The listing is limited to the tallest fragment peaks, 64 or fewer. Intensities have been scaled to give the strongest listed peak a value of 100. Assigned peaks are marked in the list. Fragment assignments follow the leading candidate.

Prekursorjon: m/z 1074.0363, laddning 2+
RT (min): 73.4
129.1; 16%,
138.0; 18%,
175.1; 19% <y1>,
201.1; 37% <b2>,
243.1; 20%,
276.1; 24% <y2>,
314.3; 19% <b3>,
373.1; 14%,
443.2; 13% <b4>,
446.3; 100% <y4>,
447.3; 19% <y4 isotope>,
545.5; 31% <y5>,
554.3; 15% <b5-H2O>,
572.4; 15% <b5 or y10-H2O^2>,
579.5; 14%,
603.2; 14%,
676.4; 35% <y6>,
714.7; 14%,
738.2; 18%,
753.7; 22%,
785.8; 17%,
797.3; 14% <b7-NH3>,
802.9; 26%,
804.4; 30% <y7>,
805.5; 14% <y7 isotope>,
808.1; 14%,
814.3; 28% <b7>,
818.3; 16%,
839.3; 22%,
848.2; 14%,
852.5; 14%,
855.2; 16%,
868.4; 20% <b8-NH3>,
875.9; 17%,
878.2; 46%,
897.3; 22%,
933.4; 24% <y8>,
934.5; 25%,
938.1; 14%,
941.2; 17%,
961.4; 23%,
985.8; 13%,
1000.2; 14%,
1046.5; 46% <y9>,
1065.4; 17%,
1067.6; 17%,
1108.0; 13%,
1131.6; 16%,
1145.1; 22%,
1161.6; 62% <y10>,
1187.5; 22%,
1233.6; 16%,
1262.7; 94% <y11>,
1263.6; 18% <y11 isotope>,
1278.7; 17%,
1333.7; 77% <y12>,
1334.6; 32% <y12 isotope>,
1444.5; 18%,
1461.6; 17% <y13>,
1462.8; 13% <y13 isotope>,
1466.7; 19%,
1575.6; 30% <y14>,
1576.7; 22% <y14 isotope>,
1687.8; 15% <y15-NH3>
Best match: SLLEENQATDLEQMVGLTR
Certainty: 0.99
Modified residues: none | Measured neutral mass: 2146.058 Da

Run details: Digestion enzyme: trypsin. Acquisition: HCD on Orbitrap Fusion. Fragment masses are of low resolution, good to about 0.5 m/z.